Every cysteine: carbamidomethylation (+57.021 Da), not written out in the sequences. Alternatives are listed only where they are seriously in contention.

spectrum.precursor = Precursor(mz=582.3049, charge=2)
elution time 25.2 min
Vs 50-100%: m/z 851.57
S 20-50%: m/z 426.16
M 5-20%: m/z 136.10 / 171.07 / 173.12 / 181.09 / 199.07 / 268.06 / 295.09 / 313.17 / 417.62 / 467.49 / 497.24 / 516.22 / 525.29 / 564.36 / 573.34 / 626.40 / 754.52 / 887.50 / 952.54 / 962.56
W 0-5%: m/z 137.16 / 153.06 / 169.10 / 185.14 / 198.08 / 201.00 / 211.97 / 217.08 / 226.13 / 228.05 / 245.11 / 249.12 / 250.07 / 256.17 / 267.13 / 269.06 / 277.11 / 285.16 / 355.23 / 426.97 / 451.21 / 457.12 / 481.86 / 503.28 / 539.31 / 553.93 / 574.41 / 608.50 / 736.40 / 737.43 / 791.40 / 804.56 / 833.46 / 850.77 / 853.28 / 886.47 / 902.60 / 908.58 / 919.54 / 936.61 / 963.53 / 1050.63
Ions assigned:
185.14  y1
211.97  b3
285.16  a4
313.17  y2 or b4
426.16  y3
426.97  y3 13C
497.24  y4
525.29  y9²⁺
573.34  precursor-H2O²⁺
626.40  y5
737.43  y6-NH3
754.52  y6
851.57  y7
952.54  y8
962.56  b10-NH3
963.53  b10-NH3 13C
Assignment: GGPTPQEAIQR(+10)
Confidence in the match: very high
Monoisotopic mass: 1162.5970 Da
Mass error: -1.5 ppm
Share of listed intensity explained: 58%
Bond coverage: 8 of 10
From protein: Charged multivesicular body protein 4b (CHMP4B, Q9H444)
Residues: 18-28
Taxon: Homo sapiens
Observed mass: 1162.595 Da

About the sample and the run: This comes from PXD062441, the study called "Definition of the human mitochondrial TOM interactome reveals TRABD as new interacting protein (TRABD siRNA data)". The origin of the sample is Homo sapiens. Conditions of this sample: strain: HEK293 Flp-In T-REx; material: whole cell lysate; medium: SILAC DMEM high glucose with 10% dialyzed FBS; time: 72 h after siRNA transfection; silac mix: TRABD siRNA versus non-targeting siRNA. enzyme=trypsin. Setup: Orbitrap Ascend, HCD. Expect fragment mass errors of up to 0.5 m/z.